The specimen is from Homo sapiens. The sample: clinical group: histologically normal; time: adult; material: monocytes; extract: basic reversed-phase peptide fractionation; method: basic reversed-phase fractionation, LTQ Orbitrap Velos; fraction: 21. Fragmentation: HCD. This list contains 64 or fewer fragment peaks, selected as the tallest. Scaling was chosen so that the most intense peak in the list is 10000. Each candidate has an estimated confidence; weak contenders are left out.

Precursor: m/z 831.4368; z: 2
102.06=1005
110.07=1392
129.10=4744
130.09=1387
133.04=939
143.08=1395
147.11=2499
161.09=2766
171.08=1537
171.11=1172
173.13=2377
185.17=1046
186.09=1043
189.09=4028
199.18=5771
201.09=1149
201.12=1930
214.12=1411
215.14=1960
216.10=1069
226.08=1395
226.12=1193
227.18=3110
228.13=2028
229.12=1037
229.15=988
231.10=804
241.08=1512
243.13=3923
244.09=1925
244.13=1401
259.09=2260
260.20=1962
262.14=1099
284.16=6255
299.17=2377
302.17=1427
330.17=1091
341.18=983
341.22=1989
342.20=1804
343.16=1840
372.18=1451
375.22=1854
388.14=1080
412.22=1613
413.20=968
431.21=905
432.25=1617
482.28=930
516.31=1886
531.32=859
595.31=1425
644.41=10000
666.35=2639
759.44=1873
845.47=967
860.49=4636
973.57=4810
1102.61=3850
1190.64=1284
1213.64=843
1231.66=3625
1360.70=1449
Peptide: TSLEEELTDLRVEK, probability 0.99
Calculated monoisotopic mass: 1660.8519 Da | Matched intensity: 60% | Bond coverage: 11 of 13 | Protein's organism: Homo sapiens
Ions assigned:
102.06=1005 imm. E
110.07=1392 ?
129.10=4744 y(1)-H2O
130.09=1387 y(1)-NH3
133.04=939 ?
143.08=1395 ?
147.11=2499 y(1)
161.09=2766 a(2)
171.08=1537 b(2)-H2O
171.11=1172 ?
173.13=2377 int(SL-CO)
185.17=1046 ?
186.09=1043 ?
189.09=4028 b(2)
199.18=5771 ?
201.09=1149 ?
201.12=1930 int(SL)
214.12=1411 ?
215.14=1960 int(LT)
216.10=1069 ?
226.08=1395 ?
226.12=1193 ?
227.18=3110 ?
228.13=2028 ?
229.12=1037 int(DL)
229.15=988 ?
231.10=804 int(EE-CO)
241.08=1512 int(EE-H2O)
243.13=3923 int(LE)
244.09=1925 ?
244.13=1401 ?
259.09=2260 int(EE)
260.20=1962 ?
262.14=1099 ?
284.16=6255 b(3)-H2O
299.17=2377 ?
302.17=1427 b(3)
330.17=1091 int(SLE)
341.18=983 ?
341.22=1989 ?
342.20=1804 ?
343.16=1840 ?
372.18=1451 int(LEE)
375.22=1854 y(3)
388.14=1080 int(EEE)
412.22=1613 ?
413.20=968 b(4)-H2O
431.21=905 b(4)
432.25=1617 ?
482.28=930 ?
516.31=1886 ?
531.32=859 y(4)
595.31=1425 ?
644.41=10000 y(5)
666.35=2639 ?
759.44=1873 y(6)
845.47=967 ?
860.49=4636 y(7)
973.57=4810 y(8)
1102.61=3850 y(9)
1190.64=1284 ?
1213.64=843 y(10)-H2O
1231.66=3625 y(10)
1360.70=1449 y(11)